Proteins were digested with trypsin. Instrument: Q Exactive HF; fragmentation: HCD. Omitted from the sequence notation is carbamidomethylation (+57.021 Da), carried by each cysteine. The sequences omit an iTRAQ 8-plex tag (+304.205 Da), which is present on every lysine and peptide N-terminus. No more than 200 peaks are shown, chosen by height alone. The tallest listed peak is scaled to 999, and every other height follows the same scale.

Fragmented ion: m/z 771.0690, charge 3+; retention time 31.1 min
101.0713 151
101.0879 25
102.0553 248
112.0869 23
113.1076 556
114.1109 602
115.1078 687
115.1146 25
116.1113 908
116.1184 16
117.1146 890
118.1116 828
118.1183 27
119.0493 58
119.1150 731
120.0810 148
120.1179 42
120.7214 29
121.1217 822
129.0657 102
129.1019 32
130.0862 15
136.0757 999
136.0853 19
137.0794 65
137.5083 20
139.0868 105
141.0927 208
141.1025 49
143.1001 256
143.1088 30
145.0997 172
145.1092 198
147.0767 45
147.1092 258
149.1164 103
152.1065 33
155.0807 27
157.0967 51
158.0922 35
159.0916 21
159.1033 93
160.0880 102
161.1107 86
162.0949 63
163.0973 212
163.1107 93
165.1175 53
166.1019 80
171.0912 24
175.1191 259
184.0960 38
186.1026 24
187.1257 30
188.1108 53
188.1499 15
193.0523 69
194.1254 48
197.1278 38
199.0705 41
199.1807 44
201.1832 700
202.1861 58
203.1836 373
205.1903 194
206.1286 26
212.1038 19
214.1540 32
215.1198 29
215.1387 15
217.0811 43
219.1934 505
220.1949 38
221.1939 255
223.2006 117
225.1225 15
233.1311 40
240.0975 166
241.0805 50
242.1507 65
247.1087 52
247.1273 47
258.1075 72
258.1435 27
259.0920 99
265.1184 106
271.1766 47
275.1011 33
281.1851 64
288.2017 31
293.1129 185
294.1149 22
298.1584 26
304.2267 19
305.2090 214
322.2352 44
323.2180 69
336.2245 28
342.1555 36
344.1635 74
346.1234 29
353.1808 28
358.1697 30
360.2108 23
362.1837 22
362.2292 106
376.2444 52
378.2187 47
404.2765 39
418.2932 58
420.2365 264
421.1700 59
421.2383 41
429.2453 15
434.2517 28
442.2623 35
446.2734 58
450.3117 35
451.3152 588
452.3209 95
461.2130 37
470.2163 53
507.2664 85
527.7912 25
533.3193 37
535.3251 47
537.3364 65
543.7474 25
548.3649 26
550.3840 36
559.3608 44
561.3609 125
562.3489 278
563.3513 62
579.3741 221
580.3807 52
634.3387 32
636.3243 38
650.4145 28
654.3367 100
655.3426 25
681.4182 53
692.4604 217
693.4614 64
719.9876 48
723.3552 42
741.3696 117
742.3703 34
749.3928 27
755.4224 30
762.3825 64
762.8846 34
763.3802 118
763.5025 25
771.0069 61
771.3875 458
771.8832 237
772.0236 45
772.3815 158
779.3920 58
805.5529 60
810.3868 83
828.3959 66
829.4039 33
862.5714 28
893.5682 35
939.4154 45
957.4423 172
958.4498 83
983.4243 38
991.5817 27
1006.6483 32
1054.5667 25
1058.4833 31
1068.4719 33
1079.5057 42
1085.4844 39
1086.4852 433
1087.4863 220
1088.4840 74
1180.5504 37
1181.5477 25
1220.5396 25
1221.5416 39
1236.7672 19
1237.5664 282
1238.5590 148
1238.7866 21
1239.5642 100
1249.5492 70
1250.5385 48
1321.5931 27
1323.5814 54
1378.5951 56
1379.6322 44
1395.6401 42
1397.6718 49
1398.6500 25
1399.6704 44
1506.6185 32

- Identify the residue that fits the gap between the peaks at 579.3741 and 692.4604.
  Between the peaks lies a gap of 113.0863, matching leucine or isoleucine (L/I), for which the residue mass is 113.0841.

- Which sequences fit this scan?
    N(+0.98)SFSSEEYEQLIQK (0.99)

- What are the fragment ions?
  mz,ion
451.3152,y1
579.3741,y2
692.4604,y3
420.2365,b1
507.2664,b2
654.3367,b3
741.3696,b4
828.3959,b5
957.4423,b6
1086.4852,b7
1249.5492,b8
1378.5951,b9
561.3609,y2-H2O
562.3489,y2-NH3
636.3243,b3-H2O
723.3552,b4-H2O
810.3868,b5-H2O
1068.4719,b7-H2O
1058.4833,a7
346.1234,internal SEE
421.1700,internal YEQ
101.0713,Imm-Q
102.0553,Imm-E
136.0757,Imm-Y
305.2090,cleaved tag
113.1076,tag reporter
114.1109,tag reporter
115.1078,tag reporter
115.1146,tag reporter
116.1113,tag reporter
116.1184,tag reporter
117.1146,tag reporter
118.1116,tag reporter
118.1183,tag reporter
119.1150,tag reporter
120.1179,tag reporter
121.1217,tag reporter
137.0794,Imm-Y isotope
421.2383,b1 isotope
452.3209,y1 isotope
563.3513,y2-NH3 isotope
580.3807,y2 isotope
655.3426,b3 isotope
693.4614,y3 isotope
742.3703,b4 isotope
829.4039,b5 isotope
958.4498,b6 isotope
1087.4863,b7 isotope
1088.4840,b7 2nd isotope

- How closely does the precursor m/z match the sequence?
  The theoretical m/z is 771.0686, which gives an error of +0.5 ppm.

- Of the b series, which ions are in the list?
  b1, b2, b3, b4, b5, b6, b7, b8 and b9.

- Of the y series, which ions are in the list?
  y1, y2 and y3.